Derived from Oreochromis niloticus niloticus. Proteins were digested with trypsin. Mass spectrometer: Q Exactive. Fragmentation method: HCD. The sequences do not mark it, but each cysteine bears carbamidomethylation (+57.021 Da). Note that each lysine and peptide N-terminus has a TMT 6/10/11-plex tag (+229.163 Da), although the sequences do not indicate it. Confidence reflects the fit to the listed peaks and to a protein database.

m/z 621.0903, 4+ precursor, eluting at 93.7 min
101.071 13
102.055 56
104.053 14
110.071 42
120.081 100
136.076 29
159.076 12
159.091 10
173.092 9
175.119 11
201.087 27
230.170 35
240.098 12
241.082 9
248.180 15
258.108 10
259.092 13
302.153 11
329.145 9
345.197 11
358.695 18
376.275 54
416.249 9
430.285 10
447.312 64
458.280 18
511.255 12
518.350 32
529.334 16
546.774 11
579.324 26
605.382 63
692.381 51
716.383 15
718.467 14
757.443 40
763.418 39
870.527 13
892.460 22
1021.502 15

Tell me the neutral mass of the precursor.
The neutral mass is 2480.332 Da, from (m/z − 1.00728) × 4.

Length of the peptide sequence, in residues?
Residues: 19.

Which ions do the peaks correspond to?
447.312 [y2]; 605.382 [y4]; 102.055 [immonium E]; 376.275 [y1]; 692.381 [b4]; 763.418 [b5]; 230.170 [intact tag]; 518.350 [y3]; 136.076 [immonium Y]; 201.087 [int AE]; 892.460 [b6]; 458.280 [b2]; 1021.502 [b7]; 718.467 [y5]; 104.053 [immonium M]; 101.071 [immonium Q]; 259.092 [int EE]; 159.076 [int SA]; 240.098 [int EQ-H2O]; 345.197 [b1]; 302.153 [int LMG]; 430.285 [a2]; 258.108 [int EQ]; 173.092 [int AE-CO]; 329.145 [int AEQ]; 241.082 [int EE-H2O]

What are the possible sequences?
DLYAAEEAEQLMGLISAAK
Conf.: 99%
Likely also present: WILDIFEHGFLSR [z=3] - 175.119 [y1]; 529.334 [b2]; 579.324 [y5]; 716.383 [y6]; 757.443 [b4]; 870.527 [b5]